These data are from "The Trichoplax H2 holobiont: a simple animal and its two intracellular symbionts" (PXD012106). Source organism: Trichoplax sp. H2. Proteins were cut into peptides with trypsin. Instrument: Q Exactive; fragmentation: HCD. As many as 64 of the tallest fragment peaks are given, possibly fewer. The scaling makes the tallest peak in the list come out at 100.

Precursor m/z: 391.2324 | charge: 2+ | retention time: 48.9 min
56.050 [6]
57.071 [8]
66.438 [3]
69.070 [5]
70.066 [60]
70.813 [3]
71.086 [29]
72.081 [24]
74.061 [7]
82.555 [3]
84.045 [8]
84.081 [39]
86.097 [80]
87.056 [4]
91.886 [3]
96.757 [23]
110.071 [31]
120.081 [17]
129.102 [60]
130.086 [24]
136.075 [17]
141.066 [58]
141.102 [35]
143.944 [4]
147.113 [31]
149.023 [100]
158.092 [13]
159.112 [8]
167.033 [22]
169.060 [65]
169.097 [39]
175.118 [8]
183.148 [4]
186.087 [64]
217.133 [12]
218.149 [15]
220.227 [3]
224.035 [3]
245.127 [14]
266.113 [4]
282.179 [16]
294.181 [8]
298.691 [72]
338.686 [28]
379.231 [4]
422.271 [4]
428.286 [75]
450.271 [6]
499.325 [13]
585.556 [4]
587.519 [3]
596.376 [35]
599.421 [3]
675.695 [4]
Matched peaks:
147.113 → y1
218.149 → y2
428.286 → y4
499.325 → y5
596.376 → y6
298.691 → y6 2+
186.087 → b2
129.102 → y1-H2O
130.086 → y1-NH3
169.060 → b2-NH3
266.113 → b3-NH3
158.092 → a2
141.102 → int. PA-CO
169.097 → int. PA
282.179 → int. APL
379.231 → int. PAPL
450.271 → int. PAPLA
70.066 → P immonium
84.081 → K-NH3 immonium
86.097 → L/I immonium
87.056 → N immonium
Best candidate: ANPAPLAK
Probability correct: 0.99
Precursor error: +1.1 ppm
Intensity explained: 61%
Bond coverage: 5 of 7
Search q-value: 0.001